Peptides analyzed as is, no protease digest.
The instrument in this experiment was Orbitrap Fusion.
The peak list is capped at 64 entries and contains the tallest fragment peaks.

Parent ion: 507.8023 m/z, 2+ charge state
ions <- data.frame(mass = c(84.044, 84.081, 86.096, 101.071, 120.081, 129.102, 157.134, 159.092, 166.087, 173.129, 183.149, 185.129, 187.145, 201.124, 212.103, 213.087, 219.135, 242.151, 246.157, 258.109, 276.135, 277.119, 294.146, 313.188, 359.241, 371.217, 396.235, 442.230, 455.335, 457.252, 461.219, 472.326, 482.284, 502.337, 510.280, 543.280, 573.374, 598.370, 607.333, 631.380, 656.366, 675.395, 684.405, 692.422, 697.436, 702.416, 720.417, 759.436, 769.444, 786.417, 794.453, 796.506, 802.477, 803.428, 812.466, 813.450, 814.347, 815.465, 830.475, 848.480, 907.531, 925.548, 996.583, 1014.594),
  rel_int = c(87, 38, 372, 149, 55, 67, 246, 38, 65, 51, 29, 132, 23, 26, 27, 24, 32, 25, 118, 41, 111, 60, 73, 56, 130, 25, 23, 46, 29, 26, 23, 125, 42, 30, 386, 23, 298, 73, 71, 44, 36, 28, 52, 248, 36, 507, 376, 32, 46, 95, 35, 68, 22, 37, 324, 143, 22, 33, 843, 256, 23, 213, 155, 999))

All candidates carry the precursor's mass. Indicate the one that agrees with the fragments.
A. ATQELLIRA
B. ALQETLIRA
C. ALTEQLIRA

Answer: B

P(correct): 99%
Annotation: 1014.594 = precursor, 830.475 = y7, 702.416 = y6, 86.096 = imm. L/I, 812.466 = y7-H2O, 573.374 = y5, 157.134 = a2, 925.548 = b8, 101.071 = imm. Q, 813.450 = y7-NH3, 185.129 = b2, 359.241 = y3, 472.326 = y4, 246.157 = y2, 84.044 = imm. E-H2O, 313.188 = b3, 684.405 = y6-H2O, 442.230 = b4, 769.444 = b7, 258.109 = int QE, 656.366 = b6, 242.151 = int LQ, 543.280 = b5, 907.531 = b8-H2O